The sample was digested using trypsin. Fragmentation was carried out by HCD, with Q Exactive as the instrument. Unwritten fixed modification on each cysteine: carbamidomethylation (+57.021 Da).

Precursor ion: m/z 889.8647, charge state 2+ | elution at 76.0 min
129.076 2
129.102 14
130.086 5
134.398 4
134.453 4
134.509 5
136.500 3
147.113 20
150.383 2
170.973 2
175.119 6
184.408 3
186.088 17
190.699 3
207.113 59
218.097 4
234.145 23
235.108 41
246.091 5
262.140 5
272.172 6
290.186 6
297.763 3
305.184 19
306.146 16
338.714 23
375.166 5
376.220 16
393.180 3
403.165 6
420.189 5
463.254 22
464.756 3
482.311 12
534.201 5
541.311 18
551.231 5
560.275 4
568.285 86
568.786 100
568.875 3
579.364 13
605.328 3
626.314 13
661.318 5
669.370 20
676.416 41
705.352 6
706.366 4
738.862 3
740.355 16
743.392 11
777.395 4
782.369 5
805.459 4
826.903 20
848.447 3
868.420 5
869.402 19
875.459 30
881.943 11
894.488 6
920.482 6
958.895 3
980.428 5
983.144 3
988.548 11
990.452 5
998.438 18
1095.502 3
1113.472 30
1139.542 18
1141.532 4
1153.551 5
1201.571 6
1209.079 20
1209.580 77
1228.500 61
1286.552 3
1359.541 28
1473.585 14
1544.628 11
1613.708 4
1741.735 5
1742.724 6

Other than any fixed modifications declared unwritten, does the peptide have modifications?
No, nothing to report.

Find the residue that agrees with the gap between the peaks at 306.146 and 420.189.
Gap: 114.043 | Match: asparagine (N) | Residue mass: 114.043

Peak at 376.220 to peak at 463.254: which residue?
Taking the difference yields 87.034, in agreement with serine (S), residue mass 87.032.

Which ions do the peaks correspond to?
147.113,y1
234.145,y2
305.184,y3
376.220,y4
463.254,y5
626.314,y6
740.355,y7
869.402,y8
998.438,y9
1113.472,y10
1228.500,y11
1359.541,y12
1473.585,y13
1544.628,y14
235.108,b2
306.146,b3
420.189,b4
551.231,b5
129.102,y1-H2O
130.086,y1-NH3
980.428,y9-H2O
403.165,b4-NH3
534.201,b5-NH3
207.113,a2
393.180,YSAA internal

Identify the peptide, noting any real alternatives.
#1 SFANMDDEENYSAASK: high